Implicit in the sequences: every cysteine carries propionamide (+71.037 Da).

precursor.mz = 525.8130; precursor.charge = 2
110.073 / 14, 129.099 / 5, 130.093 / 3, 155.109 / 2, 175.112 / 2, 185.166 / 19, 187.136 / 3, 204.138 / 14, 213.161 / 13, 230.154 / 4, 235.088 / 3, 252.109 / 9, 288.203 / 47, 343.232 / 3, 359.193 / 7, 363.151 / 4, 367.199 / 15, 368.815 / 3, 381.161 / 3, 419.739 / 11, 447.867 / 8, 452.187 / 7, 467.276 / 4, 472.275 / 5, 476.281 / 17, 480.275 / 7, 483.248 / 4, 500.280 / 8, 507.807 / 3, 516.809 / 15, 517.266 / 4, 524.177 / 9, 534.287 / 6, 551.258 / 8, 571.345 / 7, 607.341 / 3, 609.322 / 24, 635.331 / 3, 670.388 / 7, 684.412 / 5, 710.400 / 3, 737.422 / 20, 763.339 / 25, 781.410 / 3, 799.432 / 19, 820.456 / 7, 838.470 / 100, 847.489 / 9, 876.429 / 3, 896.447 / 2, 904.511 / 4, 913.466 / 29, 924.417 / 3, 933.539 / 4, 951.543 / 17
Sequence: VLTKEIYGK
ID confidence: very high
Modified residues: none
Formula: C49H83N11O14
Calculated monoisotopic mass: 1049.6121 Da
Error: -0.6 ppm
Explained intensity: 54%
Cleavages seen: 8 of 8
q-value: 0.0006
Organism: Dicentrarchus labrax
Assigned peaks:
204.138: y(2) +GK
367.199: y(3) +Y
480.275: y(4) +I
609.322: y(5) +E
737.422: y(6) +K
838.470: y(7) +T
419.739: y(7)++
951.543: y(8) +L
476.281: y(8)++
213.161: b(2) +VL
571.345: b(5) +TKE
847.489: b(7) +IY
904.511: b(8) +G
820.456: y(7)-H2O
933.539: y(8)-H2O
467.276: y(8)-H2O++
185.166: a(2)
516.809: precursor-H2O++
359.193: int(TKE)
472.275: int(LTKE)
Likely also present: HNEAVPDLR [z=2] - b(2) 252.109, y(2) 288.203, b(4) 452.187, b(5) 551.258, y(6) 670.388, b(7) 763.339, y(7) 799.432, b(8) 876.429

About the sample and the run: The sample was taken from Dicentrarchus labrax. The study tests how high pressure processing (600 MPa, 25 °C, 5 min) affects the quality and shelf life of European sea bass fillets stored at 2 °C, compared with unprocessed control fillets. Label-free SWATH-MS proteomics was run on pooled myofibrillar and sarcoplasmic protein extracts from control and processed fillets after short-term and long-term storage. The sample: run type: pooled QC. Enzyme: trypsin. Acquired on TripleTOF 5600.